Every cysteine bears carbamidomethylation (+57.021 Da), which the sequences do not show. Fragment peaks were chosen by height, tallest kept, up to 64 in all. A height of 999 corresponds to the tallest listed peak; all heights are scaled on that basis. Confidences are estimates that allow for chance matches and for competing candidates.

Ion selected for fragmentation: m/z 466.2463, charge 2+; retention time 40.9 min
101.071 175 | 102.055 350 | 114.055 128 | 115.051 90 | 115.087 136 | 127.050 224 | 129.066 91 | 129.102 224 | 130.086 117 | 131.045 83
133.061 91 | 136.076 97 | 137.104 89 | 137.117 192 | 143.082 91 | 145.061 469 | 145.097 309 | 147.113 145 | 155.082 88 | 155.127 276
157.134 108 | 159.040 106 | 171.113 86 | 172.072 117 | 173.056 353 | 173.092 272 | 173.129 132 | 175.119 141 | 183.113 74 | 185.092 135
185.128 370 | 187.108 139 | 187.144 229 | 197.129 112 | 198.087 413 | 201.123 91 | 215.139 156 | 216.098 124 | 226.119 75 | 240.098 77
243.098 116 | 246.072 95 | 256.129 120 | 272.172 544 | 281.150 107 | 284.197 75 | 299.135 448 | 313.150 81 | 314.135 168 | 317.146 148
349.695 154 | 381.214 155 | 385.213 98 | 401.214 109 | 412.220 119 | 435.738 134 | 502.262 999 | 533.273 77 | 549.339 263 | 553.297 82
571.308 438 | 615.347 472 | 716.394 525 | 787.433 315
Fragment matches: y4 = 502.262, y2 = 272.172, y6 = 716.394, y5 = 615.347, b1 = 145.061, b3-H2O = 299.135, b2-H2O = 198.087, immonium E = 102.055, y7 = 787.433, int. AT-CO = 145.097, int. AT = 173.092, int. TI-CO = 187.144, int. TI = 215.139, y6-H2O++ = 349.695, b3 = 317.146, y1 = 175.119, b2 = 216.098, b4-H2O = 412.220, int. TI-H2O = 197.129, y3 = 401.214, y7-H2O++ = 385.213, int. AT-H2O = 155.082
Candidate: (carb)-TATITEPR
Match probability: 99%
Modified residues: carbamylation on the N-terminus | Molecular formula: C38H66N12O15 | Calculated mass: 930.4771 Da | Share of listed intensity explained: 52% | Backbone bonds with an ion: 7 of 7 | Protein: 116 kDa U5 small nuclear ribonucleoprotein component (EFTUD2, Q15029) | Location: 562-569 | Observed mass: 930.478 Da

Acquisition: This one is from Homo sapiens. The study asks how loss of mitochondrial DNA affects the whole cell by comparing rho0 cells with their parental osteosarcoma line 143B.TK-. Proteome, phosphoproteome and ubiquitinome were quantified by SILAC with label-swap replicates, so each run holds a mix of both cell lines. Targeted metabolomics by MRM was done alongside. Sample details: material: cells; strain: 143B.TK- and its rho0 derivative (mixed); method: SILAC labelling, Q Exactive; silac mix: rho0 cells versus parental 143B.TK- cells. Protease: trypsin. The technique used to fragment the peptides was HCD.